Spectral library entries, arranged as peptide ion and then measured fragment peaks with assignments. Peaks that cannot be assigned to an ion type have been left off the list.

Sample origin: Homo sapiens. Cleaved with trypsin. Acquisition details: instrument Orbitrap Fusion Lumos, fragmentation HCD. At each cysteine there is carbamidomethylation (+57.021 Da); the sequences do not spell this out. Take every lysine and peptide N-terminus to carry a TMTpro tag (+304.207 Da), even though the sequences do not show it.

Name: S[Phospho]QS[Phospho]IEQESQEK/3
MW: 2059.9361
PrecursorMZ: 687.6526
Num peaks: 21
216.097 15 int(SQ)
240.097 28 int(EQ-H2O)
258.108 32 int(EQ)
305.214 12 intact tag
327.129 12 int(QES-H2O)
345.140 10 int(QES)
345.709 15 y3-H2O++
451.320 97 y1
502.294 16 b2-H3PO4
562.352 16 y2-H2O
580.362 100 y2
669.292 26 b3-H3PO4
691.394 25 y3-NH3
708.420 33 y3
782.376 60 b4-H3PO4
795.452 61 y4
911.418 47 b5-H3PO4
924.493 23 y5
1009.394 17 b5
1039.476 14 b6-H3PO4
1168.518 10 b7-H3PO4
Probability: 0.99

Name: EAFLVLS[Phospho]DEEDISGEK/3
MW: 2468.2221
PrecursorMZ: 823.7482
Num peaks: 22
201.122 6 int(IS)
434.256 10 b1
451.319 37 y1
505.293 12 b2
580.361 16 y2
624.367 5 a3
637.383 56 y3
652.362 42 b3
706.404 7 y4-H2O
724.414 93 y4
737.450 6 a4
765.445 91 b4
836.517 5 a5
837.499 13 y5
864.513 100 b5
952.525 14 y6
977.596 18 b6
1046.618 5 b7-H3PO4
1081.567 5 y7
1161.644 5 b8-H3PO4
1290.686 5 b9-H3PO4
1534.756 8 b11-H3PO4
Probability: 0.99